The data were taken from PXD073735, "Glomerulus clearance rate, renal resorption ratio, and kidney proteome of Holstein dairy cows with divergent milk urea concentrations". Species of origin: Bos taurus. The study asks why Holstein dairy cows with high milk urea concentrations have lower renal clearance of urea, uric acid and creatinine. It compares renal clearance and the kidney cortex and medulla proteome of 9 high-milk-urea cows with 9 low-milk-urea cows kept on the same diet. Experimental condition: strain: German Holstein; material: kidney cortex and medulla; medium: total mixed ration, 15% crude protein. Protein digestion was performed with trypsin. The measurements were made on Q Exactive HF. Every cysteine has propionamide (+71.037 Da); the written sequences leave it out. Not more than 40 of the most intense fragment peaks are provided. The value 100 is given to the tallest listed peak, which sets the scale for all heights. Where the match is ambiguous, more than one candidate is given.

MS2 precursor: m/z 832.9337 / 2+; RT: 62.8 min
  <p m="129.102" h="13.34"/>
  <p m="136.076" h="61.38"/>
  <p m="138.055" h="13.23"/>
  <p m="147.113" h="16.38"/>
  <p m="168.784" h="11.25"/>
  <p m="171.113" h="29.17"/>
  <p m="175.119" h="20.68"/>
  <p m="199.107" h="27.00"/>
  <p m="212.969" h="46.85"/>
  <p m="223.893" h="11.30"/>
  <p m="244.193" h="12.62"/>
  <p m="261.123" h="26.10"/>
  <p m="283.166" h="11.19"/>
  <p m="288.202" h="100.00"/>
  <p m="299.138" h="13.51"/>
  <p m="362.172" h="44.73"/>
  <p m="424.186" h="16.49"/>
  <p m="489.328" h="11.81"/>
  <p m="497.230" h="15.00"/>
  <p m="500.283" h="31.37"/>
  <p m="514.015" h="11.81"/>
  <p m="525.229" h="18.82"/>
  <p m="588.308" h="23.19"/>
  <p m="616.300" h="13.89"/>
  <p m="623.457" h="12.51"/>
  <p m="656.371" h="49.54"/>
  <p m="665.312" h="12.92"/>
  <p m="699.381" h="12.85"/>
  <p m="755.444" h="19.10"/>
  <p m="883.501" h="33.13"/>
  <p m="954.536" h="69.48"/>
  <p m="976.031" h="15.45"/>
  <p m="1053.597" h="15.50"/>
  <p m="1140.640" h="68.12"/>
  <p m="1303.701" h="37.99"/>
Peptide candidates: {"TPYYSVAQVGVPDLR": "99%"}
PTMs: none
Monoisotopic mass: 1663.8570 Da
Taxon: Bos taurus
Measured neutral mass: 1663.853 Da
Order not shown by the fragments: T1-P2, G10-V11, P12-D13
Fragment matches: {"y1": 175.119, "y2": 288.202, "y4": 500.283, "y6": 656.371, "y7": 755.444, "y8": 883.501, "y9": 954.536, "y10": 1053.597, "y11": 1140.640, "y12": 1303.701, "b2": 199.107, "b3": 362.172, "b4": 525.229, "a2": 171.113, "int(PY)": 261.123, "int(PYY)": 424.186, "imm(Y)": 136.076}